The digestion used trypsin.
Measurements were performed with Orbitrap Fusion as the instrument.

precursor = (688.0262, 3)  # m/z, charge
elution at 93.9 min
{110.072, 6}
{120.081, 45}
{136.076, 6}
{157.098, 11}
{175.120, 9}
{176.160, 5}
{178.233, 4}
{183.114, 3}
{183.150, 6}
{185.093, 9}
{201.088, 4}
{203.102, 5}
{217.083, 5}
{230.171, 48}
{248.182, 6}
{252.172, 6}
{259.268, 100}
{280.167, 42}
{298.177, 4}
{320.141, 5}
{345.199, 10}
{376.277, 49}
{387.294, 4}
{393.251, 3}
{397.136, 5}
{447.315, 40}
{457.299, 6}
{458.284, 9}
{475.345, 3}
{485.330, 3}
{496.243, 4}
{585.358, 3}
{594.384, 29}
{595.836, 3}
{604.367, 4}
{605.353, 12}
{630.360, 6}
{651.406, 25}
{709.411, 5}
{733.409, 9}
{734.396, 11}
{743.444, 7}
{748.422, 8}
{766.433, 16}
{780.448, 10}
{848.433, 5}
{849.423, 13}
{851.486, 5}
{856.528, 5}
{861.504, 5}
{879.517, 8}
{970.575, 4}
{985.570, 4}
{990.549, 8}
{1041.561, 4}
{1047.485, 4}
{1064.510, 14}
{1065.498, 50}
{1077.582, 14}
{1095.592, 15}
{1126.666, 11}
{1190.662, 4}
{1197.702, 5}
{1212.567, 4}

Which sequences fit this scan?
[TMT6plex]-NIFEDTDFAEGFAK[TMT6plex] (near certain)

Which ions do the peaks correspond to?
ion	m/z
immonium F	120.08
cleaved tag	230.17
y1	376.28
y2	447.32
b2	457.30
y3	594.38
b3	604.37
y4	651.41
b4	733.41
y5	780.45
b5	848.43
y6	851.49
b7-NH3	1047.49
b7	1064.51

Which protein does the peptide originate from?
Spore germination protein GerD (gerD, P16450), residues 90 to 103.

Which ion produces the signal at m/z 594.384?
m/z 594.384 is identified as y3, representing the last 3 residues (FAK), charge 1+.